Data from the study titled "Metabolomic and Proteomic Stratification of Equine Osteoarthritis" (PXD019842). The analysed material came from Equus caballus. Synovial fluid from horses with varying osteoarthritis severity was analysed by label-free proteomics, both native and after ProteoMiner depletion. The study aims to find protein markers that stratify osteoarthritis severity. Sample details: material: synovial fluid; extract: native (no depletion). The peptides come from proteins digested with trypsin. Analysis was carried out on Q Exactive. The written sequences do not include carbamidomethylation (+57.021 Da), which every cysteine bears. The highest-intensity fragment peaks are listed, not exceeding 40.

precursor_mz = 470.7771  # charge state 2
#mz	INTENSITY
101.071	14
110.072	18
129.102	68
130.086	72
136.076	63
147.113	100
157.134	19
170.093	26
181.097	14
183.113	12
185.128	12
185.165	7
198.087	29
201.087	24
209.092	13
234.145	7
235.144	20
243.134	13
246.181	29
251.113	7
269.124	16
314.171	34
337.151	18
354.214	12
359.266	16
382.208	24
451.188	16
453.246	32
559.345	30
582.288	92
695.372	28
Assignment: QS[Dehydrated]ALAELVK
Confidence: 0.85
Runners-up: anything else (confidence 0.15)
Calculated monoisotopic mass: 939.5389 Da | Error: +0.8 ppm | Intensity explained: 79% | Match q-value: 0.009 | Organism: Equus caballus | Measured neutral mass: 939.540 Da | Order not shown by the fragments: Q1-S2
What each peak is: {"101.071": "a1", "129.102": "y1-H2O", "130.086": "y1-NH3", "147.113": "y1", "157.134": "internal AL-CO", "170.093": "a2", "185.128": "internal AL", "198.087": "b2", "201.087": "internal AE", "243.134": "internal EL", "246.181": "y2", "251.113": "b3-H2O", "269.124": "b3", "314.171": "internal LAE", "354.214": "a4", "359.266": "y3", "382.208": "b4", "453.246": "b5", "559.345": "y5", "582.288": "b6", "695.372": "b7"}